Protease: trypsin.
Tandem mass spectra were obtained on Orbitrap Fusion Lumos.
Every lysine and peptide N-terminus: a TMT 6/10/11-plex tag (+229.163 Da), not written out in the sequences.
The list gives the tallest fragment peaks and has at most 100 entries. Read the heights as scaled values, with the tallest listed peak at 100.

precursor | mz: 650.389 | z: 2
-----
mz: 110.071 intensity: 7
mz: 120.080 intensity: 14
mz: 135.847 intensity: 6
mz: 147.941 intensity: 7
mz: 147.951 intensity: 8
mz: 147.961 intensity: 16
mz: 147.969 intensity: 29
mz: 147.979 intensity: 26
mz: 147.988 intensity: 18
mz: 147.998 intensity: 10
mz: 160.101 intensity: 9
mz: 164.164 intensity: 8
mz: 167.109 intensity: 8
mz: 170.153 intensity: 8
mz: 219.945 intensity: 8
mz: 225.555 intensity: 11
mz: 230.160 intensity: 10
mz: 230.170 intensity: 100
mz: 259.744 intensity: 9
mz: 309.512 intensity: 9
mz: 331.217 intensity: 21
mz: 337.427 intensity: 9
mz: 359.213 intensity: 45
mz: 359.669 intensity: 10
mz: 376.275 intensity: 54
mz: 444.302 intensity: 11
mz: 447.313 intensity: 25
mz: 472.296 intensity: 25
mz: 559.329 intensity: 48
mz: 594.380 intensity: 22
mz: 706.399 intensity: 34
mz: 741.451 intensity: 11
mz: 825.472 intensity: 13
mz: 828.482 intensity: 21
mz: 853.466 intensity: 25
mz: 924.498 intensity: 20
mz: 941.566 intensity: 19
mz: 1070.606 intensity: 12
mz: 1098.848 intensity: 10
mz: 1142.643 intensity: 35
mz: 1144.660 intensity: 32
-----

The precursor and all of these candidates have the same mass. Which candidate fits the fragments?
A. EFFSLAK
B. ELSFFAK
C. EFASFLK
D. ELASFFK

B, ELSFFAK.

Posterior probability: 99%
Ions assigned:
* 376.275 = y1
* 447.313 = y2
* 594.380 = y3
* 741.451 = y4
* 828.482 = y5
* 941.566 = y6
* 359.213 = b1
* 472.296 = b2
* 559.329 = b3
* 706.399 = b4
* 853.466 = b5
* 924.498 = b6
* 331.217 = a1
* 444.302 = a2
* 825.472 = a5
* 120.080 = imm F
* 230.170 = cleaved tag